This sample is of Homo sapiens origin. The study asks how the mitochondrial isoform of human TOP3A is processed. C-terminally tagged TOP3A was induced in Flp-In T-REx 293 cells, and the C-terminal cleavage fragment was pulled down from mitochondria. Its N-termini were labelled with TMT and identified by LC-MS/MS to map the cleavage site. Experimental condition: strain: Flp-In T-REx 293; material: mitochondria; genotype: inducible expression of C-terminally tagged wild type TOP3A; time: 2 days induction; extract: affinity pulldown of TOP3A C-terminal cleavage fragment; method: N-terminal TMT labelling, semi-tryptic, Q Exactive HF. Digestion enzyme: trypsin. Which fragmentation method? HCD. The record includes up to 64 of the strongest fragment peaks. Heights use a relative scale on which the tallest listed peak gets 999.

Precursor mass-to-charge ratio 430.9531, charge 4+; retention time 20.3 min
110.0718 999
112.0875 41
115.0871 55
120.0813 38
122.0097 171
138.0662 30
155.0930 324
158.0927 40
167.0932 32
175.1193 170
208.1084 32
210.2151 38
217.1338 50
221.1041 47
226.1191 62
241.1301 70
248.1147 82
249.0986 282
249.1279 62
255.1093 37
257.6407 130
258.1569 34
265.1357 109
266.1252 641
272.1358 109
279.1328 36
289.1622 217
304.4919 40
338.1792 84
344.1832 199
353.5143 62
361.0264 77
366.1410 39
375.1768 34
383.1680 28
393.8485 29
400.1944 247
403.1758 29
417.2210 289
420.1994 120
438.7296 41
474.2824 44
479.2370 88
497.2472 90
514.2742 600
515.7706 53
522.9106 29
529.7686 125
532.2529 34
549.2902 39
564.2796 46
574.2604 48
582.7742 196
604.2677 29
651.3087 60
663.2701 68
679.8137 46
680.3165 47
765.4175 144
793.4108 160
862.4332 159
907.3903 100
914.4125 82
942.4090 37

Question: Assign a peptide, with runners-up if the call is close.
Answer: HQPGHTRPFC(+45.99)PQNR, probability 99%

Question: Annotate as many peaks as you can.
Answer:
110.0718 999 imm H
112.0875 41 imm R-NH3
115.0871 55 unknown
120.0813 38 imm F
122.0097 171 unknown
138.0662 30 unknown
155.0930 324 unknown
158.0927 40 y1-NH3
167.0932 32 unknown
175.1193 170 y1
208.1084 32 unknown
210.2151 38 unknown
217.1338 50 unknown
221.1041 47 unknown
226.1191 62 internal QP
241.1301 70 unknown
248.1147 82 b2-H2O
249.0986 282 b2-NH3
249.1279 62 y4-NH3++
255.1093 37 unknown
257.6407 130 y4++
258.1569 34 internal TR
265.1357 109 unknown
266.1252 641 b2
272.1358 109 unknown
279.1328 36 b5++
289.1622 217 y2
304.4919 40 b8+++
338.1792 84 unknown
344.1832 199 unknown
353.5143 62 b9+++
361.0264 77 unknown
366.1410 39 unknown
375.1768 34 unknown
383.1680 28 unknown
393.8485 29 unknown
400.1944 247 y3-NH3
403.1758 29 b10+++
417.2210 289 y3
420.1994 120 b4
438.7296 41 unknown
474.2824 44 unknown
479.2370 88 unknown
497.2472 90 y4-NH3
514.2742 600 y4
515.7706 53 unknown
522.9106 29 unknown
529.7686 125 b9++
532.2529 34 y8++
549.2902 39 internal PGHTR
564.2796 46 unknown
574.2604 48 y9-NH3++
582.7742 196 y9++
604.2677 29 b10++
651.3087 60 y10++
663.2701 68 y5
679.8137 46 y11++
680.3165 47 y11++ isotope
765.4175 144 unknown
793.4108 160 unknown
862.4332 159 unknown
907.3903 100 y7
914.4125 82 unknown
942.4090 37 unknown

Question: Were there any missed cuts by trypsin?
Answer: No, none.